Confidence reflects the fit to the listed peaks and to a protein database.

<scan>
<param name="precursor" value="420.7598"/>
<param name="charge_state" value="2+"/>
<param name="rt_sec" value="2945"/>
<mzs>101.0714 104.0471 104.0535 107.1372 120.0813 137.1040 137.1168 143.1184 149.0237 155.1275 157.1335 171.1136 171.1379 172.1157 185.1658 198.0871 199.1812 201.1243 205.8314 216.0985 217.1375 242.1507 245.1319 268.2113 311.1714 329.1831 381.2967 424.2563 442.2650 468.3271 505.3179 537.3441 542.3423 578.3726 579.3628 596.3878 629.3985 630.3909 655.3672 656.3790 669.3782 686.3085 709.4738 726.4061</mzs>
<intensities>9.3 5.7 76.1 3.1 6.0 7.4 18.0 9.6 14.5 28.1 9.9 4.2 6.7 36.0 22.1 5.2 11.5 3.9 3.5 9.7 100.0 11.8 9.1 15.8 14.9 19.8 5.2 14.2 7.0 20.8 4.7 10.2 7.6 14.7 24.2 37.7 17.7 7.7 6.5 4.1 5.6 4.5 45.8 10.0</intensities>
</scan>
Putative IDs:
  MLQSLLK(+8.01)	70%
  MLQSIIK(+8.01)	25%
Measured neutral mass: 839.505 Da
Fragment assignments, assuming the first: 155.1275 [y1], 268.2113 [y2], 381.2967 [y3], 468.3271 [y4], 596.3878 [y5], 709.4738 [y6], 245.1319 [b2], 137.1168 [y1-H2O], 578.3726 [y5-H2O], 579.3628 [y5-NH3], 217.1375 [a2], 198.0871 [internal-QS-H2O], 201.1243 [internal-SL], 216.0985 [internal-QS], 242.1507 [internal-LQ], 311.1714 [internal-LQS-H2O], 329.1831 [internal-LQS], 442.2650 [internal-LQSL], 101.0714 [imm. Q], 104.0535 [imm. M]

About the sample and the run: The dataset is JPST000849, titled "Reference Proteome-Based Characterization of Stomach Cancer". The sample analysed here came from Homo sapiens. Conditions of this sample: strain: MKN-74; material: cells; health: stomach cancer; fraction: fraction 7. Digestion was done with trypsin. Spectra from Q Exactive, fragmentation method HCD.